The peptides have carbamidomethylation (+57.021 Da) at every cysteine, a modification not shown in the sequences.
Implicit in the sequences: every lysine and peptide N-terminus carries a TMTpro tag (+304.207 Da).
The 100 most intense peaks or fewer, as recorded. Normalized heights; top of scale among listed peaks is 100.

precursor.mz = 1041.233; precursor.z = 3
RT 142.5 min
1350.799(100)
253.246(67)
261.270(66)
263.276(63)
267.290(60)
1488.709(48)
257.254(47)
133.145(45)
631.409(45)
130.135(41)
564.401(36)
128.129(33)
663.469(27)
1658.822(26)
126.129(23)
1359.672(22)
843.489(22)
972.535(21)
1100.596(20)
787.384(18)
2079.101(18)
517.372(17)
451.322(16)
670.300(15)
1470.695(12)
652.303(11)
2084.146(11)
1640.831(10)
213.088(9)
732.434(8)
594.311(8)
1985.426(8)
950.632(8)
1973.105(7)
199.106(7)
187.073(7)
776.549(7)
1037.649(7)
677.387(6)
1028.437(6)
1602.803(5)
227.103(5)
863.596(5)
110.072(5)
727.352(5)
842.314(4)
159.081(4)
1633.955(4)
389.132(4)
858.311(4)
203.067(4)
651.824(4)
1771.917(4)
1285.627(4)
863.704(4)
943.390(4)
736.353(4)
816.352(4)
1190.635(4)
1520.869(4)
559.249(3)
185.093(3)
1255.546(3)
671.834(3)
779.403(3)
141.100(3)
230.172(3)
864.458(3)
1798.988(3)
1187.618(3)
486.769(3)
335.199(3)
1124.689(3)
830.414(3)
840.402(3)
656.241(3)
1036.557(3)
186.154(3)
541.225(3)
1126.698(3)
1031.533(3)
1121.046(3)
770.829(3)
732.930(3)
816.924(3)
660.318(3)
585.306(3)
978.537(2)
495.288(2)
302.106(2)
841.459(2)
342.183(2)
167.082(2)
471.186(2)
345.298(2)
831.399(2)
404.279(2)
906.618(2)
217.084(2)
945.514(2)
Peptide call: VINPDEQSDGELGLPESSSSLVLK
Assignment confidence: 99%
Modifications: only the fixed ones | Molecular formula: C123[13C]14H227N29[15N]4O48 | Backbone bonds with an ion: 20 of 23 | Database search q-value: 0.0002 | Observed mass: 3120.677 Da
Peak assignments: 126.13 -> reporter ion, 128.13 -> reporter ion, 130.14 -> reporter ion, 133.15 -> reporter ion, 185.09 -> PD-CO internal, 187.07 -> GE internal, 199.11 -> PE-CO internal, 203.07 -> SD internal, 213.09 -> PD internal, 217.08 -> ES internal, 227.10 -> PE internal, 389.13 -> SDGE internal, 404.28 -> b1, 451.32 -> y1, 517.37 -> b2, 564.40 -> y2, 631.41 -> b3, 663.47 -> y3, 732.43 -> y11++, 732.93 -> y11++ 13C, 776.55 -> y4, 843.49 -> b5, 863.60 -> y5, 950.63 -> y6, 972.54 -> b6, 1037.65 -> y7, 1100.60 -> b7, 1124.69 -> y8, 1187.62 -> b8, 1285.63 -> b9-NH3, 1350.80 -> y10, 1359.67 -> b10, 1470.70 -> b11-H2O, 1488.71 -> b11, 1520.87 -> y12, 1633.96 -> y13, 1640.83 -> b13-H2O, 1658.82 -> b13, 1771.92 -> b14

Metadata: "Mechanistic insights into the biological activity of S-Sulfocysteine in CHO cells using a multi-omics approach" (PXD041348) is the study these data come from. This sample is of Cricetulus griseus origin. Cell pellets lysed in RIPA, reduced/alkylated, on-bead trypsin digestion (KingFisher), TMTpro 16plex labeling, mixed, high-pH reversed-phase fractionation; nanoLC on Aurora C18 column with timsTOF Pro in DDA-PASEF positive mode. Experimental condition: run type: fraction series; strain: CHO-K1 GS; material: cells; extract: tryptic peptides, high pH reversed-phase fraction; fraction: fraction 2. The proteins underwent trypsin digestion. Spectrometer: timsTOF Pro.